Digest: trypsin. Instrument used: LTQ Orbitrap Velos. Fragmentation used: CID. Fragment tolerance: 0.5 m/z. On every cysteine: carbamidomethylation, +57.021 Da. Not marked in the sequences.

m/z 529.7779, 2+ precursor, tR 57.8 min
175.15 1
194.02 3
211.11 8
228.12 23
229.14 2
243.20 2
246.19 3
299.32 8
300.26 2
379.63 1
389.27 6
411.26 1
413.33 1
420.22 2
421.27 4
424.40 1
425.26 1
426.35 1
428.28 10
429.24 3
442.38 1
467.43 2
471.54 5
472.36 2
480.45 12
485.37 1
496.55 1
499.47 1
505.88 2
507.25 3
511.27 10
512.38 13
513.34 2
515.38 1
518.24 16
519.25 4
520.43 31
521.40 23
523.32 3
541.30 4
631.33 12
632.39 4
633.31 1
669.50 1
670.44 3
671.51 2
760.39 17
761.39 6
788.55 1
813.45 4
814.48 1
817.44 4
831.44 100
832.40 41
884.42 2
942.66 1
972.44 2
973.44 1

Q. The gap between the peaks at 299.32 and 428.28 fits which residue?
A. The spacing of 128.96 matches glutamate (E), whose residue mass is 129.04.

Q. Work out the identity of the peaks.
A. 175.15 y1 +R; 246.19 y2 +A; 389.27 y3 +E[Methyl]; 518.24 y4 +E; 631.33 y5 +L; 760.39 y6 +E; 831.44 y7 +A; 480.45 y8^2 +Q; 228.12 b2 +VQ; 299.32 b3 +A; 428.28 b4 +E; 541.30 b5 +L; 670.44 b6 +E; 884.42 b8 +E[Methyl]A; 211.11 b2-NH3; 523.32 b5-H2O; 520.43 precursor-H2O^2; 429.24 b4 M+1; 519.25 y4 M+1; 632.39 y5 M+1; 671.51 b6 M+1; 761.39 y6 M+1; 832.40 y7 M+1

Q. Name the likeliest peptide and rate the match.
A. VQAELEE[Methyl]AR
Assignment confidence: fairly high, 90%

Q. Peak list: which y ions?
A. y1, y2, y3, y4, y5, y6, y7 and y8.

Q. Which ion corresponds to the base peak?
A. Assignment for m/z 831.44: y7, i.e. the last 7 residues (AELEEAR), charge 1+.

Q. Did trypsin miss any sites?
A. None present.

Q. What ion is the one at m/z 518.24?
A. Assignment for m/z 518.24: y4, i.e. the last 4 residues (EEAR), charge 1+.